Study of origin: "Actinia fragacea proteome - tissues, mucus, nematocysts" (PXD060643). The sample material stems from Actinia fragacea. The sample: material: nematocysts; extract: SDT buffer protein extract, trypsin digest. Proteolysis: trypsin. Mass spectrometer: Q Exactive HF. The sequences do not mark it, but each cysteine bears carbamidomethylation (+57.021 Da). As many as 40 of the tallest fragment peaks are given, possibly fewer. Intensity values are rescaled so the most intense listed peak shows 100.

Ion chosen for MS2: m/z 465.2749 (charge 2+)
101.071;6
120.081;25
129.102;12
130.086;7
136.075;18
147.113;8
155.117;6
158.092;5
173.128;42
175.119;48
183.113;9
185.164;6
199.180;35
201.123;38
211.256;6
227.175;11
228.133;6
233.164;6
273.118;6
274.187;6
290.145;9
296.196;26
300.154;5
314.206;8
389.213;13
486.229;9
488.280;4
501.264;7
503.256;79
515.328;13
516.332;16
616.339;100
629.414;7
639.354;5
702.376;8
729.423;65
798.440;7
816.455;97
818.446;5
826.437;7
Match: LSLLNVDR, confident
Mass error: +1.1 ppm
Cleavages seen: 7 of 7
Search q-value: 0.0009
Protein: Protein scribble homolog (LOC116293185, A0A6P8HJ82)
Location: 314-321
Stretches of unproven order: none
Fragment matches:
mz,ion
158.09,y1-NH3+
173.13,a2+
175.12,y1+
183.11,b2-H2O+
199.18,internal LL-CO
201.12,b2+
227.18,internal LL
228.13,internal LN
273.12,y2-NH3+
290.15,y2+
296.20,b3-H2O+
314.21,b3+
389.21,y3+
486.23,y4-NH3+
503.26,y4+
616.34,y5+
729.42,y6+
798.44,y7-H2O+
816.46,y7+